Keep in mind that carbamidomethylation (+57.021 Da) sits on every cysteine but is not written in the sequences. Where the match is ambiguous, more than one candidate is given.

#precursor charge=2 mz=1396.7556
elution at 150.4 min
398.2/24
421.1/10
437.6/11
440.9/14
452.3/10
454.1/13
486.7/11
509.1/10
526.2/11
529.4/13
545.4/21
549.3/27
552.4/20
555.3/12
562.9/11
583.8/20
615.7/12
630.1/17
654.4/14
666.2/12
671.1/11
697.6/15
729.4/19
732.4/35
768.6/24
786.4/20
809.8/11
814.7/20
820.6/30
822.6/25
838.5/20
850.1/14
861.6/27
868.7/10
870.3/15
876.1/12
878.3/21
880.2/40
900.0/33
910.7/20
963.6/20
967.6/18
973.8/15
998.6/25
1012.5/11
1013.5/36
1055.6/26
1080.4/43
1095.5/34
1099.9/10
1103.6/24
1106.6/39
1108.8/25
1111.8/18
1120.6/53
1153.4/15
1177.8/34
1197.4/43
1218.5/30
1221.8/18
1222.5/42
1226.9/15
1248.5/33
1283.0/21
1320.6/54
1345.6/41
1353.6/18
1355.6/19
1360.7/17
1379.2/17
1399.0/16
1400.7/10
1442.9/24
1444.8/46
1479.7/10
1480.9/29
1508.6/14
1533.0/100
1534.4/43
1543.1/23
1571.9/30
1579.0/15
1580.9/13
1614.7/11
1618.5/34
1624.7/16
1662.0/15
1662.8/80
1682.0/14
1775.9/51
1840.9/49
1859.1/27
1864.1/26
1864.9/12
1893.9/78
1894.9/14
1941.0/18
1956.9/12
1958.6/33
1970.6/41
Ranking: {"TLAGLPGNLPSVTGASQETVLGAIFPANP": 0.90}
Mods: none
Chemical formula: C125H202N32O40
Monoisotopic mass: 2791.4756 Da
Intensity explained: 16%
Bond coverage: 9 of 28
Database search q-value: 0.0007
Taxon: Escherichia coli
Precursor neutral mass: 2791.497 Da
Identified fragments: 398.2 [y4]; 545.4 [y5]; 729.4 [y7]; 786.4 [y8]; 998.6 [y10]; 1571.9 [y16]; 1859.1 [y19]; 1120.6 [b12]; 1221.8 [b13]; 1893.9 [b20]; 820.6 [b9-NH3]; 1103.6 [b12-NH3]; 1894.9 [b20 13C]

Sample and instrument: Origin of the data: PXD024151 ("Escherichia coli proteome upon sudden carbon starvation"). organism=Escherichia coli. The study compares the proteome of Escherichia coli in exponential growth in LB with cells that were suddenly shifted to carbon-free M9 salts for 4 hours. Each condition has two biological replicates, analysed label-free. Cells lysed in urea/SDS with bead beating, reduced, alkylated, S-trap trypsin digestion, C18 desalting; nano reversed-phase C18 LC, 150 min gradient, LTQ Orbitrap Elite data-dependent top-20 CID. Sample conditions: material: cells. The digesting enzyme was trypsin. Mass spectrometer LTQ Orbitrap Elite, fragmentation CID. Fragment m/z values are accurate only to about 0.5.